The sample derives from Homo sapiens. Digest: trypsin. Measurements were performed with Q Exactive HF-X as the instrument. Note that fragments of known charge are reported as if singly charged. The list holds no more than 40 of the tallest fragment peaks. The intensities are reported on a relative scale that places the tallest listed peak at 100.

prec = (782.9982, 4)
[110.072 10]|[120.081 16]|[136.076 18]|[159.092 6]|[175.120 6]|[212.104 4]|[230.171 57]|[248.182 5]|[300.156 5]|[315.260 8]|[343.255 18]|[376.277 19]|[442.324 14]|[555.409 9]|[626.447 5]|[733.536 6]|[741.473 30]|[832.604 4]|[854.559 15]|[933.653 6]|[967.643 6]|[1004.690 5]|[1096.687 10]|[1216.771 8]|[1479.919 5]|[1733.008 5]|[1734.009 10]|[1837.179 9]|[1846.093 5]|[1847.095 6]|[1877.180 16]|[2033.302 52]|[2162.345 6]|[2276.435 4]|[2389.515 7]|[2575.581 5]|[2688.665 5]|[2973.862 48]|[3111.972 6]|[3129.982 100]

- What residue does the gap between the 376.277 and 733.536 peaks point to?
  The residue matching the gap of 357.259 is lysine (K) with a TMT 6/10/11-plex tag, residue mass 357.258.

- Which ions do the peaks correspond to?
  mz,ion
230.171,intact tag
300.156,internal LAD
315.260,a1
343.255,b1
376.277,y1
442.324,b2
555.409,b3
626.447,b4
733.536,y2
741.473,b5
832.604,y3
854.559,b6
933.653,y4
967.643,b7
1004.690,y5
1096.687,b8
1479.919,y10
1837.179,y11
2033.302,y13
2162.345,y14

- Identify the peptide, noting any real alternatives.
  [TMT6plex]-LVLADLLEPVK[TMT6plex]TSSSLATVK[TMT6plex]K[TMT6plex]
Assignment confidence: confident, 99%

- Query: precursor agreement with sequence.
  theoretical_mz=782.9975; error=+1.0 ppm.